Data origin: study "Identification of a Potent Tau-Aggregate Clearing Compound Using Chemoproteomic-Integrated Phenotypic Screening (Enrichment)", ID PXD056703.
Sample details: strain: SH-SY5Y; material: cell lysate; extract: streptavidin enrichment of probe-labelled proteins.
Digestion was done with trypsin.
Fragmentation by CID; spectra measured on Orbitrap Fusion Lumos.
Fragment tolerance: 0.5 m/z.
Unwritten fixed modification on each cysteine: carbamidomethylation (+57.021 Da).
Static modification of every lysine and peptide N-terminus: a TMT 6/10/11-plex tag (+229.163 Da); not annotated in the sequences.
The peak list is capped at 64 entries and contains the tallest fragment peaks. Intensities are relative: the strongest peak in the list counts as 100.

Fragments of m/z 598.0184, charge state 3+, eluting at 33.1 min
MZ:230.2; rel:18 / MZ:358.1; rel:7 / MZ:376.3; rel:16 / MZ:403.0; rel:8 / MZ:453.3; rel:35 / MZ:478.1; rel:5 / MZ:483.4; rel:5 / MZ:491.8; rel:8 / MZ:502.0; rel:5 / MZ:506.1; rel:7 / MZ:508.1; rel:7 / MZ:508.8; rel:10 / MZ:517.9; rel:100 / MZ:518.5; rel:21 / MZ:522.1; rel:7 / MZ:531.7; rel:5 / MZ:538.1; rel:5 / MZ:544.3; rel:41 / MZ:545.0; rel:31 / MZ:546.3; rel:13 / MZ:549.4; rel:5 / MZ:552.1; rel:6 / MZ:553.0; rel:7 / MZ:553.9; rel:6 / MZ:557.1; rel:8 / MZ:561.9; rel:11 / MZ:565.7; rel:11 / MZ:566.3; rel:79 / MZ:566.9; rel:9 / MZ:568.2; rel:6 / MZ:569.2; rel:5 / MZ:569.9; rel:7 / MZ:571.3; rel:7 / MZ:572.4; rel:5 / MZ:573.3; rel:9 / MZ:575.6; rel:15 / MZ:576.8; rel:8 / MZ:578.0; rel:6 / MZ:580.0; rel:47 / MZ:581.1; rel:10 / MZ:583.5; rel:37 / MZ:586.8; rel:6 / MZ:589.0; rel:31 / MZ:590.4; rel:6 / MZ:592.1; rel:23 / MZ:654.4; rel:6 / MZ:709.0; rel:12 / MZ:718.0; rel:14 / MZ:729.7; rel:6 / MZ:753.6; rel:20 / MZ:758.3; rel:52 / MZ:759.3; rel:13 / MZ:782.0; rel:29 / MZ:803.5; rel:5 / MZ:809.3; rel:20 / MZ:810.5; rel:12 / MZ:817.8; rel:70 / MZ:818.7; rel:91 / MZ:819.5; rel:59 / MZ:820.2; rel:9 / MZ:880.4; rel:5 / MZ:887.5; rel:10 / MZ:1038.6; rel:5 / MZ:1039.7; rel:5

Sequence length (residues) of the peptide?
Peptide length = 11 residues.

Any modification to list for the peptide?
No, there is none to report.

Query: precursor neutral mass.
Result 1791.033 Da; calc: (m/z − 1.00728) × 3.

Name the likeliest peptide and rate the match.
#1 GPTSADETAKK, confident

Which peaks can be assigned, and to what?
y1	376.3
y3^2+	403.0
y4^2+	453.3
y5-H2O^2+	508.8
y5^2+	517.9
y6^2+	575.6
parent-H2O^3+	592.1
y8^2+	654.4
b10^2+	709.0
y10^2+	753.6
b6	758.3
b6 isotope	759.3
b7	887.5

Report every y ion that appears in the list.
y1, y3, y4, y5, y6, y8 and y10.

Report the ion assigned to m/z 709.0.
m/z 709.0 corresponds to b10^2+, i.e. the first 10 residues (GPTSADETAK), charge 2+.

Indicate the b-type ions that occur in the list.
b6, b7 and b10.

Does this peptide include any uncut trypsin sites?
Yes, 1: after K10.